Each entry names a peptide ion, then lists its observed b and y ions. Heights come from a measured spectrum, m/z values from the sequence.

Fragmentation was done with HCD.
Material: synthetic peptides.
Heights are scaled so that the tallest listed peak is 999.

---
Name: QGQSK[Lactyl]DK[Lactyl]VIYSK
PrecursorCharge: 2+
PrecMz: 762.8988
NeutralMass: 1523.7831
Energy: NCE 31
mz: [147.113, 186.087, 234.145, 314.146, 397.208, 401.178, 405.242, 458.722, 508.256, 510.292, 606.330, 609.361, 646.330, 670.359, 716.321, 809.477, 916.437, 924.504, 1015.505, 1124.620, 1128.589, 1211.652, 1291.653, 1339.710, 1396.732]
intensity: [339, 204, 674, 159, 999, 86, 7, 3, 7, 503, 48, 186, 15, 29, 73, 119, 16, 440, 28, 107, 11, 273, 1, 5, 55]
ann: ["y1", "b2", "y2", "b3", "y3", "b4", "y6++", "b7++", "b8++", "y4", "y9++", "y5", "b10++", "y10++", "b6", "y6", "b7", "y7", "b8", "y8", "b9", "y9", "b10", "y10", "y11"]

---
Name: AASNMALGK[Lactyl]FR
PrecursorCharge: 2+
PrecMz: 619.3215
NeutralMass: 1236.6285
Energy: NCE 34
mz: [143.081, 175.119, 230.114, 322.187, 344.156, 346.708, 447.747, 475.197, 504.768, 522.303, 546.234, 579.325, 659.318, 692.409, 763.446, 894.487, 1008.530, 1095.562, 1166.599]
intensity: [164, 111, 49, 102, 51, 10, 3, 79, 4, 72, 23, 754, 8, 746, 999, 363, 169, 202, 10]
ann: ["b2", "y1", "b3", "y2", "b4", "y5++", "y7++", "b5", "y8++", "y3", "b6", "y4", "b7", "y5", "y6", "y7", "y8", "y9", "y10"]

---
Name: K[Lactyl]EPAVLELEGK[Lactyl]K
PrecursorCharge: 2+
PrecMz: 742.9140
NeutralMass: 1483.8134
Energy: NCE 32
mz: [147.113, 330.166, 347.229, 404.250, 427.219, 444.755, 494.290, 498.256, 533.293, 578.335, 597.324, 642.856, 646.377, 669.861, 710.408, 775.420, 839.451, 888.504, 987.572, 1058.609, 1155.662, 1284.705]
intensity: [88, 721, 44, 211, 47, 2, 15, 75, 142, 519, 63, 3, 166, 2, 16, 221, 11, 424, 243, 97, 999, 33]
ann: ["y1", "b2", "y2", "y3", "b3", "y7++", "y8++", "b4", "y4", "y10++", "b5", "y11++", "y5", "b11++", "b6", "y6", "b7", "y7", "y8", "y9", "y10", "y11"]

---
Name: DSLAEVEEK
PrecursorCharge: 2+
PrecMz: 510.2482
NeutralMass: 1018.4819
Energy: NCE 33
mz: [147.113, 203.066, 276.155, 316.150, 317.158, 352.677, 387.187, 405.198, 409.219, 504.266, 516.230, 615.298, 633.309, 704.346, 817.430, 904.462]
intensity: [161, 223, 206, 91, 8, 9, 210, 135, 14, 234, 13, 150, 343, 999, 259, 11]
ann: ["y1", "b2", "y2", "b3", "y5++", "y6++", "b4", "y3", "y7++", "y4", "b5", "b6", "y5", "y6", "y7", "y8"]

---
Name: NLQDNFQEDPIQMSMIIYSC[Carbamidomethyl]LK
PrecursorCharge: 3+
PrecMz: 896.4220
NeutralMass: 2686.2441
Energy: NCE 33
mz: [147.113, 228.134, 260.197, 356.193, 420.228, 471.220, 507.260, 514.269, 585.263, 670.323, 732.331, 783.407, 860.390, 896.491, 989.432, 1027.531, 1104.459, 1114.563, 1201.512, 1245.604, 1314.596, 1373.663, 1442.655, 1583.799]
intensity: [236, 317, 187, 252, 332, 109, 740, 30, 160, 956, 291, 999, 93, 694, 373, 299, 509, 669, 50, 431, 141, 233, 45, 66]
ann: ["y1", "b2", "y2", "b3", "y3", "b4", "y4", "y8++", "b5", "y5", "b6", "y6", "b7", "y7", "b8", "y8", "b9", "y9", "b10", "y10", "b11", "y11", "b12", "y13"]

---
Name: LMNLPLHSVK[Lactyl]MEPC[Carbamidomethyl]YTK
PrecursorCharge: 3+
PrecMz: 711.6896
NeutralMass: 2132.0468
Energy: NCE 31
mz: [147.113, 245.132, 248.160, 359.175, 410.231, 411.224, 453.747, 472.259, 503.281, 571.254, 657.807, 668.859, 682.396, 726.336, 861.922, 887.947, 906.487, 928.390, 1005.555, 1205.671, 1314.607]
intensity: [750, 999, 376, 819, 76, 371, 36, 123, 6, 62, 152, 3, 8, 20, 66, 58, 54, 47, 33, 60, 6]
ann: ["y1", "b2", "y2", "b3", "b7++", "y3", "b8++", "b4", "b9++", "y4", "y10++", "b11++", "b6", "y11++", "b14++", "y14++", "b8", "y7", "b9", "b10", "y10"]

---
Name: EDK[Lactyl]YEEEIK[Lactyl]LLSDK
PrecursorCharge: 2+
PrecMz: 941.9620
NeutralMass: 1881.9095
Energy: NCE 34
mz: [147.113, 245.077, 262.140, 349.172, 445.193, 462.256, 575.340, 608.256, 737.299, 775.456, 888.540, 995.384, 1017.583, 1108.468, 1146.625, 1275.668, 1308.584, 1438.731, 1638.847]
intensity: [254, 48, 262, 807, 999, 699, 675, 47, 80, 633, 390, 55, 350, 32, 493, 809, 37, 506, 28]
ann: ["y1", "b2", "y2", "y3", "b3", "y4", "y5", "b4", "b5", "y6", "y7", "b7", "y8", "b8", "y9", "y10", "b9", "y11", "y12"]

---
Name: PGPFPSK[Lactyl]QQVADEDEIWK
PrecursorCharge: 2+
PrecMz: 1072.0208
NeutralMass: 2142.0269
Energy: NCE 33
mz: [147.113, 155.081, 252.134, 333.192, 399.203, 446.276, 496.255, 520.264, 569.798, 575.319, 583.287, 690.346, 783.404, 819.388, 872.923, 911.462, 934.415, 1005.452, 1023.494, 1039.521, 1104.521, 1138.589, 1209.626, 1232.579, 1324.653, 1360.638, 1568.723, 1647.786, 1697.765, 1744.839, 1810.849]
intensity: [344, 441, 253, 999, 431, 151, 74, 46, 52, 127, 64, 109, 73, 142, 93, 163, 115, 271, 63, 191, 148, 215, 89, 77, 138, 100, 130, 58, 139, 170, 64]
ann: ["y1", "b2", "b3", "y2", "b4", "y3", "b5", "b9++", "b10++", "y4", "b6", "y5", "b7", "y6", "y14++", "b8", "y7", "y8", "y17++", "b9", "y9", "b10", "b11", "y10", "b12", "y11", "b14", "y13", "b15", "y14", "b16"]

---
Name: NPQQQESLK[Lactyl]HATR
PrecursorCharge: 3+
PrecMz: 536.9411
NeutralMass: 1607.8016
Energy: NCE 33
mz: [175.119, 212.103, 242.635, 276.167, 340.162, 342.693, 347.204, 399.235, 442.751, 468.220, 484.263, 507.272, 571.302, 596.279, 631.810, 635.331, 684.379, 699.360, 725.321, 747.887, 797.463, 812.353, 884.495, 925.437, 1013.537, 1125.553, 1141.596, 1269.655, 1397.713]
intensity: [138, 103, 266, 154, 99, 211, 463, 111, 322, 36, 999, 216, 126, 26, 6, 202, 491, 65, 28, 52, 153, 14, 258, 19, 184, 14, 86, 15, 2]
ann: ["y1", "b2", "y4++", "y2", "b3", "y5++", "y3", "y6++", "y7++", "b4", "y4", "y8++", "y9++", "b5", "b10++", "y10++", "y5", "y11++", "b6", "y12++", "y6", "b7", "y7", "b8", "y8", "b9", "y9", "y10", "y11"]

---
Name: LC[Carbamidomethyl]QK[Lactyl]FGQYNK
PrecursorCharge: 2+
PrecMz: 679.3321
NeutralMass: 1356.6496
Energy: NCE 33
mz: [147.113, 261.156, 424.219, 552.278, 609.299, 756.367, 956.484, 1084.542, 1211.551]
intensity: [182, 431, 369, 97, 752, 999, 740, 468, 137]
ann: ["y1", "y2", "y3", "y4", "y5", "y6", "y7", "y8", "b9"]

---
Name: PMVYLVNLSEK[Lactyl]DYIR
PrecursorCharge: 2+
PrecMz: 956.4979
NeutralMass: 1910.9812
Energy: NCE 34
mz: [175.119, 229.101, 288.203, 328.169, 451.266, 491.232, 566.293, 604.316, 703.385, 766.409, 817.428, 895.452, 982.484, 1095.568, 1209.611, 1308.679, 1421.763, 1584.827, 1683.895]
intensity: [274, 999, 46, 685, 339, 350, 37, 180, 28, 156, 47, 92, 484, 251, 795, 782, 440, 505, 151]
ann: ["y1", "b2", "y2", "b3", "y3", "b4", "y4", "b5", "b6", "y5", "b7", "y6", "y7", "y8", "y9", "y10", "y11", "y12", "y13"]